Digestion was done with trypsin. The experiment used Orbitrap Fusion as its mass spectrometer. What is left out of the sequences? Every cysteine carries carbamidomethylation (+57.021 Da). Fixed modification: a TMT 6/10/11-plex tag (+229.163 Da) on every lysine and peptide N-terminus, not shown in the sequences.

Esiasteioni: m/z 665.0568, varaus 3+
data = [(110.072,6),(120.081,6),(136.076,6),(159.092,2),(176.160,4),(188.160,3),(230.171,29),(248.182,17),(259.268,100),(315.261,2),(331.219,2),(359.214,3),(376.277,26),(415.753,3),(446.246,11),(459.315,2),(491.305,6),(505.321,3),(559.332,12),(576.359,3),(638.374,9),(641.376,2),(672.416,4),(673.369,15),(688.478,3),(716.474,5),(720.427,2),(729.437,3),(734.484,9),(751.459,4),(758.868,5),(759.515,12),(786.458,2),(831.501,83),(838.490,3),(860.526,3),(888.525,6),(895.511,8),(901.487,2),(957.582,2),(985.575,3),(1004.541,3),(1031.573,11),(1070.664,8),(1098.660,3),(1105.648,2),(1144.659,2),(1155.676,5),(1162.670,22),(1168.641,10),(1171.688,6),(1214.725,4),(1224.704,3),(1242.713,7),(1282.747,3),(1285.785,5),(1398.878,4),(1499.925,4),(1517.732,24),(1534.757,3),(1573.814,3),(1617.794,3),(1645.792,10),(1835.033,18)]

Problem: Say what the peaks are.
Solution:
376.277: y1 +K
491.305: y2 +D
638.374: y3 +F
751.459: y4 +L
838.490: y5 +S
895.511: y6 +G
1105.648: y8 +PL
1162.670: y9 +G
359.214: b1 +E
716.474: b2 +K
831.501: b3 +D
888.525: b4 +G
985.575: b5 +P
1098.660: b6 +L
1155.676: b7 +G
1242.713: b8 +S
1144.659: y9-H2O
1224.704: b8-H2O
331.219: a1
688.478: a2
860.526: a4
957.582: a5
1070.664: a6
1214.725: a8
120.081: immonium F
230.171: intact tag

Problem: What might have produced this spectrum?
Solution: EKDGPLGSLFDK, near certain

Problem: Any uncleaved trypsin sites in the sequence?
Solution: Yes: after K2 (1 in all).